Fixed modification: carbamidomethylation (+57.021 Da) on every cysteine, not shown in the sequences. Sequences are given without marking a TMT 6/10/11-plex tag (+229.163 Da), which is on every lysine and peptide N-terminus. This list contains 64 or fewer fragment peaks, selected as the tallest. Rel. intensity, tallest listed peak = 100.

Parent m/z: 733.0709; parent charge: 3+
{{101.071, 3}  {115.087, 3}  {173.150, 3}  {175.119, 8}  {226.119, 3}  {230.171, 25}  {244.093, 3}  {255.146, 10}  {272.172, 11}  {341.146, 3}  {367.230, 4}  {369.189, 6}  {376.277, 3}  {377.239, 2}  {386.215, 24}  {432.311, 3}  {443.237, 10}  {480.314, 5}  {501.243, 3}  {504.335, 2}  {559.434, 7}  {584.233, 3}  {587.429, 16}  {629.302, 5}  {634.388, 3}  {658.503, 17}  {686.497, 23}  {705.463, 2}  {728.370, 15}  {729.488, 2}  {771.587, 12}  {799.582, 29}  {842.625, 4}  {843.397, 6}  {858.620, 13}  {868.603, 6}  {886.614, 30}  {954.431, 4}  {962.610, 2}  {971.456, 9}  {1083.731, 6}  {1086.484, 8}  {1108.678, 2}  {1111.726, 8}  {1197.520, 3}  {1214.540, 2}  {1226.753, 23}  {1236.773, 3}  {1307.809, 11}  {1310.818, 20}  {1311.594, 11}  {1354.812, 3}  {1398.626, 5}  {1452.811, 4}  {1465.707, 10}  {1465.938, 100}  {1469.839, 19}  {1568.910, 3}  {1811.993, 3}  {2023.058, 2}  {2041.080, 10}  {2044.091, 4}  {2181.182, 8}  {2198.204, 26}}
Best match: KVLSPQDQDVQDNPR (confidence 99%)
Precursor error: +0.2 ppm | Backbone bonds with an ion: 14 of 14 | From protein: 12S rRNA N(4)-cytidine methyltransferase METTL15 (METTL15, A6NJ78) | Observed mass: 2196.191 Da | Residues the ladder does not order: none
Explained peaks: immonium Q = 101.071; y1 = 175.119; PQ internal = 226.119; intact tag = 230.171; QD internal = 244.093; y2-NH3 = 255.146; y2 = 272.172; PQD internal = 341.146; y3-NH3 = 369.189; y3 = 386.215; y4 = 501.243; a1 = 559.434; PQDQD internal = 584.233; b1 = 587.429; y5 = 629.302; a2 = 658.503; b2 = 686.497; y6 = 728.370; a3 = 771.587; b3 = 799.582; y7 = 843.397; a4 = 858.620; b4-H2O = 868.603; b4 = 886.614; y8-NH3 = 954.431; y8 = 971.456; a6 = 1083.731; y9 = 1086.484; b6 = 1111.726; y10-NH3 = 1197.520; y10 = 1214.540; b7 = 1226.753; y11 = 1311.594; b8 = 1354.812; y12 = 1398.626; b9-NH3 = 1452.811; b9 = 1469.839; b10 = 1568.910; b12 = 1811.993

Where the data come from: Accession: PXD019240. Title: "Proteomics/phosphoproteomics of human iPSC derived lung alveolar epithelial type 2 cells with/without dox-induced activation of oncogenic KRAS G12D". Sample organism: Homo sapiens. The protein sample was treated with trypsin for digestion. Data were collected on Q Exactive HF-X. Charge deconvolution was applied to those fragments whose charge was readable.